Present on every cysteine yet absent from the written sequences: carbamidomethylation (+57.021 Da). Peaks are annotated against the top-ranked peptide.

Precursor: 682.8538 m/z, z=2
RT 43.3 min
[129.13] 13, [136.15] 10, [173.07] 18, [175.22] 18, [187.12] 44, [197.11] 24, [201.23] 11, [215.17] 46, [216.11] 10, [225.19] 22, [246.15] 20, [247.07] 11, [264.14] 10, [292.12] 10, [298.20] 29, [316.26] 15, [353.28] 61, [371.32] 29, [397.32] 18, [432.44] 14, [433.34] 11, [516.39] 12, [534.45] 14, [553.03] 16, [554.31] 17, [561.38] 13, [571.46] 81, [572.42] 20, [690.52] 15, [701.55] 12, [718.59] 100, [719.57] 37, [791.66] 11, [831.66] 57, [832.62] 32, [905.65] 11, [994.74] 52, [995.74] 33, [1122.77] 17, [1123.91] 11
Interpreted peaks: 718.59 is y(6)+, 571.46 is y(5)+, 353.28 is b(3)-H2O+, 831.66 is y(7)+, 994.74 is y(8)+, 215.17 is a(2)+, 719.57 is y(6)+ 13C, 995.74 is y(8)+ 13C, 832.62 is y(7)+ 13C, 371.32 is b(3)+, 225.19 is b(2)-H2O+, 572.42 is y(5)+ 13C, 175.22 is y(1)+, 1122.77 is y(9)+, 534.45 is b(4)+, 516.39 is b(4)-H2O+, 701.55 is y(6)-NH3+, 1123.91 is y(9)+ 13C, 136.15 is imm. Y
Matches:
1. EIQYIFPNANR	secure, 99%
Chemical formula: C62H93N17O18
Theoretical neutral mass: 1363.6884 Da
Precursor mass error: +3.4 ppm
Share of listed intensity explained: 66%
Cleavages seen: 6 of 10
Observed mass: 1363.693 Da

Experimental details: The sample analysed here came from Sus scrofa domesticus. Extracellular vesicles isolated from seminal plasma by differential ultracentrifugation and 0.22 µm filtration; lysed in 8 M urea, reduced, alkylated, trypsin-digested by FASP; C18 nano-LC with 12-step separation on Orbitrap Fusion, data-dependent MS/MS. The digesting enzyme was trypsin. Instrument = Orbitrap Fusion; fragmentation = HCD. MS2 resolution: low (0.5 m/z tolerance).